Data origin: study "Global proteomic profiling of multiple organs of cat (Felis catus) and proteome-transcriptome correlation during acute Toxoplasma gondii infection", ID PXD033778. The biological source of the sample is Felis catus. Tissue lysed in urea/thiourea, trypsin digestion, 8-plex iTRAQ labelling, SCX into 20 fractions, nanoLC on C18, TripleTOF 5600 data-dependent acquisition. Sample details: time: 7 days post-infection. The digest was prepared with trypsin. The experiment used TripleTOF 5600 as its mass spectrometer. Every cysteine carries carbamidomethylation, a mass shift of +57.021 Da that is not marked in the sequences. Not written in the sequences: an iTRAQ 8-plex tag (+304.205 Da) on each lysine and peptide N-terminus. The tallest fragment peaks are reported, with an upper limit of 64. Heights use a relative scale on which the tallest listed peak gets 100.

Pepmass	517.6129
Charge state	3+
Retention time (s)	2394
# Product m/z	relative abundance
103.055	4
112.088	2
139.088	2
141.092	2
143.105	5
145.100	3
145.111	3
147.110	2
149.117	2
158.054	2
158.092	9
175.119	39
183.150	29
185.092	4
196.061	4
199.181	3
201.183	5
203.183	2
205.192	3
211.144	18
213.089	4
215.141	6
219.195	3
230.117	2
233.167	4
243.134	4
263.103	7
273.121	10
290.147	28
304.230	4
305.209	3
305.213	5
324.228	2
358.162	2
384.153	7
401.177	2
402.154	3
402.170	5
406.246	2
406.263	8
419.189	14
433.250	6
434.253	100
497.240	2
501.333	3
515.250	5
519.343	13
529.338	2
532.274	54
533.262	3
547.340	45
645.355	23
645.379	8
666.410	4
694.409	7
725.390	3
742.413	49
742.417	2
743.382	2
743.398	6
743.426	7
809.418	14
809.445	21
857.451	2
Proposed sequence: ELFDPIIEDR
Reliability: very high
Close rivals: none close
Mods: only the fixed ones; Elemental formula: C63[13C]7H111N16[15N]O22; Monoisotopic mass: 1549.8295 Da; Precursor error: -8.1 ppm; Share of listed intensity explained: 80%; Bond coverage: 9 of 9; Observed mass: 1549.817 Da; Order not shown by the fragments: none
Peak identities: imm. R-NH3 = 112.088 | y1-NH3 = 158.092 | y1 = 175.119 | int PI-CO = 183.150 | int DP-CO = 185.092 | int PI = 211.144 | int DP = 213.089 | int IE-CO = 215.141 | int IE = 243.134 | int FD = 263.103 | y2-NH3 = 273.121 | y2 = 290.147 | whole tag = 305.213 | int PII = 324.228 | int IED = 358.162 | y3-H2O = 401.177 | a1 = 406.263 | y3 = 419.189 | b1 = 434.253 | y4-NH3 = 515.250 | a2 = 519.343 | y4 = 532.274 | b2 = 547.340 | y5 = 645.355 | a3 = 666.410 | b3 = 694.409 | y6-NH3 = 725.390 | y6 = 742.413 | b4 = 809.445